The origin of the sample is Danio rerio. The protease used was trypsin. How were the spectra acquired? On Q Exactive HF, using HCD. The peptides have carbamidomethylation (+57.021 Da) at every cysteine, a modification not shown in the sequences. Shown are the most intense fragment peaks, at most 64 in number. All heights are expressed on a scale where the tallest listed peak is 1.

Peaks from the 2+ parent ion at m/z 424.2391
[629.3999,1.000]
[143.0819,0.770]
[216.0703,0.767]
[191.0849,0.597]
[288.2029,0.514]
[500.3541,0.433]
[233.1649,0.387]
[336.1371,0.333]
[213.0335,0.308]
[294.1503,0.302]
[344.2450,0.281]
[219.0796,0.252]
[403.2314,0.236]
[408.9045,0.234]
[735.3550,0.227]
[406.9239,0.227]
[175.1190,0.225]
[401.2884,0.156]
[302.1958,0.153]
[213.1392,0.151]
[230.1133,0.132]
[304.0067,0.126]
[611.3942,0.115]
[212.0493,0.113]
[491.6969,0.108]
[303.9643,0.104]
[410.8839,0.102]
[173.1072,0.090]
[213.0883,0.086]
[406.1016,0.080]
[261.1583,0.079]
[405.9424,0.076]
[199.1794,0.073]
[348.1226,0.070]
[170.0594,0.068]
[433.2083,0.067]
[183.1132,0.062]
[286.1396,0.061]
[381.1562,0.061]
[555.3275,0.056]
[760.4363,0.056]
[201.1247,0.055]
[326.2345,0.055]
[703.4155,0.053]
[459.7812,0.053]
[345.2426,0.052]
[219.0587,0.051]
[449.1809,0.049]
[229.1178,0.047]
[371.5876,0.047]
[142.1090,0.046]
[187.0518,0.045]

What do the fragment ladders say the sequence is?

The precursor is at m/z 424.2391, its charge is 2+, and its neutral mass is 846.464 Da.

y ions: C-terminus first, starting mass water plus a proton (19.018):
y1 175.1190: +156.1012 = R
y2 288.2029: +113.0839 = L/I
y3 401.2884: +113.0855 = L/I
y4 500.3541: +99.0657 = V
y5 629.3999: +129.0458 = E
y6 760.4363: +131.0364 = M
From the end of the y ladder to the whole peptide (MH+): 87.03 = S

Starting from a proton (1.007), the b series reads from the N-terminus:
b2 219.0796: +218.0723 = a gap that could be A + M(+15.99), or M + S
b3 348.1226: +129.0430 = E

The matched sequence, SMEVILR, has a theoretical mass of 846.463 Da. The mass differences alone cannot distinguish L from I.

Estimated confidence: high, 99%
What each peak is:
mz,ion
175.12,y1
191.08,a2
219.08,b2
288.20,y2
348.12,b3
401.29,y3
500.35,y4
611.39,y5-H2O
629.40,y5
760.44,y6